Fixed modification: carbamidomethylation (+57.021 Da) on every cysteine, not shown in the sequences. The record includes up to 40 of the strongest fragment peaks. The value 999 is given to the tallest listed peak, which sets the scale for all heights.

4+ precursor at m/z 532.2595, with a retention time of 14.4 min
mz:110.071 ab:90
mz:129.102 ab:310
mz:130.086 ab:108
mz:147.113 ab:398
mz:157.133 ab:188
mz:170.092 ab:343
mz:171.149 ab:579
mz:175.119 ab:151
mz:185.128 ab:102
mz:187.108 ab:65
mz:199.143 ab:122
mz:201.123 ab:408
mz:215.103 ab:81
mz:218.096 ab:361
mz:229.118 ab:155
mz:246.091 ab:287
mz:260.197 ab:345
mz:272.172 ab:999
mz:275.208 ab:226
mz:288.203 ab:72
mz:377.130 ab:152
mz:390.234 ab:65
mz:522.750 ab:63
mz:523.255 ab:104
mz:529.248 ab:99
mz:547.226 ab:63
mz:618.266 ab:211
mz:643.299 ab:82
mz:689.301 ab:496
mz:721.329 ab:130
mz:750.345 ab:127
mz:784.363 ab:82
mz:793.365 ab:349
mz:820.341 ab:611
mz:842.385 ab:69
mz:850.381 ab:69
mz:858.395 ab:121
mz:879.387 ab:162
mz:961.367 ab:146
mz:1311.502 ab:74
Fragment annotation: 147.113 -> y1 +K, 275.208 -> y2 +K, 390.234 -> y3 +D, 721.329 -> y6 +TDD, 858.395 -> y7 +H, 793.365 -> y13^2+, 529.248 -> y13^3+, 850.381 -> y14^2+ +N, 643.299 -> y16^3+ +DL, 199.143 -> b2 +VV, 129.102 -> y1-H2O, 130.086 -> y1-NH3, 187.108 -> y3-NH3^2+, 784.363 -> y13-H2O^2+, 171.149 -> a2, 110.071 -> Imm-H
Match: VVDLNPDKNCIHTDDDKK, 90%
PTMs: only the fixed ones | Elemental formula: C88H144N26O33S | Calculated mass: 2125.0110 Da | Mass error: -1.0 ppm | Matched intensity: 33% | Backbone bonds with an ion: 8 of 17 | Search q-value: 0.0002
Likely interfering peptide: NMMAACDPR/2 at m/z 533.22, with 175.119 -> y1, 246.091 -> b2, 272.172 -> y2, 377.130 -> b3, 547.226 -> y4, 618.266 -> y5, 689.301 -> y6, 820.341 -> y7

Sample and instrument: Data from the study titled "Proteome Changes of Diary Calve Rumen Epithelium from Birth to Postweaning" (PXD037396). Organism: Bos taurus. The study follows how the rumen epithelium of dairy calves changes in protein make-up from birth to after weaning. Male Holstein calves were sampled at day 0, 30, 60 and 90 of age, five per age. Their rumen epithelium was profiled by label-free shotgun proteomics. The sample: strain: Holstein; material: rumen epithelium. The proteins underwent trypsin digestion. MS instrument: Q Exactive HF | fragmentation: HCD.